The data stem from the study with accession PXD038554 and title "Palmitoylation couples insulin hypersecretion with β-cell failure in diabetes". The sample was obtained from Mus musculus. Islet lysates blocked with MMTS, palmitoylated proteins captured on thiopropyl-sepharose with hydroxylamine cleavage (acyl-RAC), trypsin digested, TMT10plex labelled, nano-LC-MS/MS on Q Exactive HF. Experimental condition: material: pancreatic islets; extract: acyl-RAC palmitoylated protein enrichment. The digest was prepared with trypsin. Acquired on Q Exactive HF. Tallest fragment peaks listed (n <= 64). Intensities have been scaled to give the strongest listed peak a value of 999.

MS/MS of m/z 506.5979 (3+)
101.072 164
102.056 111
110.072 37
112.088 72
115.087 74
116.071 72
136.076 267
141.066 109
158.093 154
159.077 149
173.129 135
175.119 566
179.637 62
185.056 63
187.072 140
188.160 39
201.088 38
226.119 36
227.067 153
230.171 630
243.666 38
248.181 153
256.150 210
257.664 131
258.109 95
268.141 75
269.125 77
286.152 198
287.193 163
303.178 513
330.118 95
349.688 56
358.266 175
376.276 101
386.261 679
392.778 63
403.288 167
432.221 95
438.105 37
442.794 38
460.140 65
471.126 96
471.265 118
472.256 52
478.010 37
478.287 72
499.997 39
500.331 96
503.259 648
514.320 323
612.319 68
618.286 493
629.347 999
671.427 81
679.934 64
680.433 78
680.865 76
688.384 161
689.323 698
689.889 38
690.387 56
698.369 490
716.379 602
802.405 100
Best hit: (tmt)-GVQDSIADAEQR
Certainty: very strong
Next best: none in contention
PTMs: a TMT 6/10/11-plex tag on the N-terminus | Formula: C59[13C]4H105N18[15N]O24 | Calculated mass: 1516.7684 Da | Error: +2.3 ppm | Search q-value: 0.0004 | Source protein: Keratin, type II cytoskeletal 2 epidermal (Krt2, Q3TTY5) | Location: 440-451 | Taxon: Mus musculus | Observed mass: 1516.772 Da
Interpreted peaks:
m/z 629.347: b4
m/z 689.323: y6
m/z 386.261: b2
m/z 503.259: y4
m/z 230.171: cleaved tag
m/z 716.379: b5
m/z 175.119: y1
m/z 303.178: y2
m/z 618.286: y5
m/z 698.369: b5-H2O
m/z 514.320: b3
m/z 286.152: y2-NH3
m/z 358.266: a2
m/z 101.072: imm Q
m/z 287.193: b1
m/z 688.384: a5
m/z 158.093: y1-NH3
m/z 159.077: internal-AD-CO
m/z 187.072: internal-AD
m/z 102.056: imm E
m/z 802.405: y7
m/z 258.109: internal-EQ
m/z 432.221: y3
m/z 112.088: imm R-NH3
m/z 612.319: b4-NH3
m/z 201.088: internal-AE